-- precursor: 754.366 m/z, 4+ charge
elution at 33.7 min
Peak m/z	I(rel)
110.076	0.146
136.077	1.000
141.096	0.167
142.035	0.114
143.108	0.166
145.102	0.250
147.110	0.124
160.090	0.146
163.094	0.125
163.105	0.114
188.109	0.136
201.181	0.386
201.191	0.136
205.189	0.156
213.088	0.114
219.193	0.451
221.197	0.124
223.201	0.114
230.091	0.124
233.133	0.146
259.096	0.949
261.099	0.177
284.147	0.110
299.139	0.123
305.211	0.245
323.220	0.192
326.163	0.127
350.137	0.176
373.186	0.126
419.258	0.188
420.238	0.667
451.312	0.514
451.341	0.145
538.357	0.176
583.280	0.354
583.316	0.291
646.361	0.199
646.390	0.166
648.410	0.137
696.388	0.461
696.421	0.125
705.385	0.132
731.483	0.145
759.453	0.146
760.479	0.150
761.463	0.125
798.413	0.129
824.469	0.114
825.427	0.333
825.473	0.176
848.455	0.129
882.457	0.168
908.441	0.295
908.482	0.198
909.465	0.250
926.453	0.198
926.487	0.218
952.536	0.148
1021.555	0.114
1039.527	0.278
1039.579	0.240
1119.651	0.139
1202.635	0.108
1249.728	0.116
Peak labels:
- 136.077: Y immonium
- 420.238: b1
- 451.312: y1
- 696.388: b3
- 825.427: b4
- 305.211: whole tag
- 1039.579: b6
- 926.487: b5
- 908.482: b5-H2O
- 538.357: y2
- 350.137: YGE internal
- 952.536: y8
- 696.421: y4
- 1021.555: b6-H2O
- 824.469: y6
- 1202.635: b7
Candidate peptides: {"[+304.2054]-DYLETLYYGEYM[+15.9949]NSGAGAGTSK[+304.2054]": 0.99}
Share of listed intensity explained: 35%
Cleavages seen: 11 of 21
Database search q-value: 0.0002
Source protein: Pectinesterase (Ahy_A05g025042, A0A445D7V0)
Position in protein: 490-511
Species: Arachis hypogaea
Neutral mass: 3013.435 Da

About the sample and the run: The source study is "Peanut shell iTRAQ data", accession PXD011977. The origin of the sample is Arachis hypogaea. Experimental condition: run type: fraction series; material: shell; extract: high-pH reversed-phase peptide fraction; itraq channels: mixed treatment conditions. Protein digestion was performed with trypsin. Run on TripleTOF 5600.